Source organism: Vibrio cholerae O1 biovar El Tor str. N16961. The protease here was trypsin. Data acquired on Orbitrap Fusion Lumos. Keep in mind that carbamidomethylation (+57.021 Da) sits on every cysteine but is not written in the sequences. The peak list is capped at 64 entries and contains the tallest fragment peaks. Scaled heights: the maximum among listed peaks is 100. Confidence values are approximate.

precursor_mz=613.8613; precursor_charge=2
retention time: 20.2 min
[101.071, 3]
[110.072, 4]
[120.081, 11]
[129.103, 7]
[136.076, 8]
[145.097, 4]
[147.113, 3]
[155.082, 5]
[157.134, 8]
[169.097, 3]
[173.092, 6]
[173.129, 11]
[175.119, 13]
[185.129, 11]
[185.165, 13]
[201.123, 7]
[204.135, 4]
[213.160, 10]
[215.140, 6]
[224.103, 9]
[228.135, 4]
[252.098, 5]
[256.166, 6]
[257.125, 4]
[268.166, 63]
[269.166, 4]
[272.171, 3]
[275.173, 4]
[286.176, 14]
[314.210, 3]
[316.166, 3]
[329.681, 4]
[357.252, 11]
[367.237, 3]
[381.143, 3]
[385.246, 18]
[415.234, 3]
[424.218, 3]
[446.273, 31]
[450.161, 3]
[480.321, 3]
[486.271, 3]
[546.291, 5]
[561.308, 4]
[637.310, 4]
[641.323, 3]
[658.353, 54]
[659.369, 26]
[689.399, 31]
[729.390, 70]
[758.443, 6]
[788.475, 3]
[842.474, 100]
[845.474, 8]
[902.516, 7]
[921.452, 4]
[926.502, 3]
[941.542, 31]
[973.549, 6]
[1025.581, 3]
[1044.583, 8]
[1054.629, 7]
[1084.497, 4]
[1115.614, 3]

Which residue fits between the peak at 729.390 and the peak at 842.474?
Between the peaks lies a gap of 113.084, matching leucine or isoleucine (L/I), for which the residue mass is 113.084.

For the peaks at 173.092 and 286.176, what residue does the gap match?
A gap of 113.084 fits leucine or isoleucine (L/I), residue mass 113.084.

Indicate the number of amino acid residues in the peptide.
The peptide has 12 residues.

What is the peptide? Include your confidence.
ATLVIAPDTGIR
Probability: 99%
Could also be: nothing close

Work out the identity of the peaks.
842.474 [y_8], 729.390 [y_7], 268.166 [b_3-18], 658.353 [y_6], 446.273 [y_4], 941.542 [y_9], 385.246 [b_4], 286.176 [b_3], 185.165 [internal LV-28], 175.119 [y_1], 357.252 [a_4], 213.160 [internal LV], 1054.629 [y_10], 215.140 [internal TL], 173.092 [b_2], 155.082 [b_2-18], 329.681 [y_6^2], 145.097 [a_2], 314.210 [internal TLV], 641.323 [y_6-17], 367.237 [b_4-18], 480.321 [b_5-18], 169.097 [internal AP]
Another precursor seems to contribute: IAAANVPAFVAGK, 2+, precursor 614.86. Ions: 147.113 [y_1], 185.129 [b_2], 204.135 [y_2], 256.166 [b_3], 275.173 [y_3], 689.399 [y_7], 902.516 [y_9], 973.549 [y_10], 1025.581 [b_11], 1044.583 [y_11]